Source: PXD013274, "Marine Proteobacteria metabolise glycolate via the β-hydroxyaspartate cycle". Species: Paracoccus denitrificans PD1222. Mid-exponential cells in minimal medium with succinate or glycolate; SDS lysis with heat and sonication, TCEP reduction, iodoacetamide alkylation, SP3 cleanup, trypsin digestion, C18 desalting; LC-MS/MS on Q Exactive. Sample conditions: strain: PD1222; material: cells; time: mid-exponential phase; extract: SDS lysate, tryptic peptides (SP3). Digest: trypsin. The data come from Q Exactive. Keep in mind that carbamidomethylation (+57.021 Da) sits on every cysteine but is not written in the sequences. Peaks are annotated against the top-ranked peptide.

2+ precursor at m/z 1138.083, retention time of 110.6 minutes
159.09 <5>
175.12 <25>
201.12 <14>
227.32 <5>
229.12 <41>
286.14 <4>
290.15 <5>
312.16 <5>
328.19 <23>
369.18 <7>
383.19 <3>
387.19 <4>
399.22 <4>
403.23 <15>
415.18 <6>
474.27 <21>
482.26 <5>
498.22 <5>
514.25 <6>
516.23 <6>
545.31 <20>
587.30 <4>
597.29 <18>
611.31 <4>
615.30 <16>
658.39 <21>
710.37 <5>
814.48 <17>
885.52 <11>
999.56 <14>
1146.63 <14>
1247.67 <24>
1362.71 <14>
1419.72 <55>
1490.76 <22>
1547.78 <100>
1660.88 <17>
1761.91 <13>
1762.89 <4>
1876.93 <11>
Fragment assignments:
- y(1), 175.12
- y(2), 290.15
- y(3), 403.23
- y(4), 474.27
- y(5), 545.31
- y(6), 658.39
- y(8), 814.48
- y(9), 885.52
- y(10), 999.56
- y(11), 1146.63
- y(12), 1247.67
- y(13), 1362.71
- y(14), 1419.72
- y(14)++, 710.37
- y(15), 1490.76
- y(16), 1547.78
- y(17), 1660.88
- y(18), 1761.91
- y(19), 1876.93
- b(2), 229.12
- b(3), 328.19
- b(4), 399.22
- b(5), 514.25
- b(6), 615.30
- b(6)-H2O, 597.29
- a(2), 201.12
- a(6), 587.30
- int. VAD, 286.14
- int. VADT, 387.19
- int. EVAD, 415.18
ID: VEVADTIGAGDTFNAGVLAALDR
Confidence: 99%
Mods: none; Matched intensity: 92%; Cleavages seen: 20 of 22; Source protein: PfkB domain protein (Pden_2946, A1B686); Position in protein: 234-256; Protein's organism: Paracoccus denitrificans; Observed mass: 2274.151 Da; Order not shown by the fragments: V1-E2, G16-V17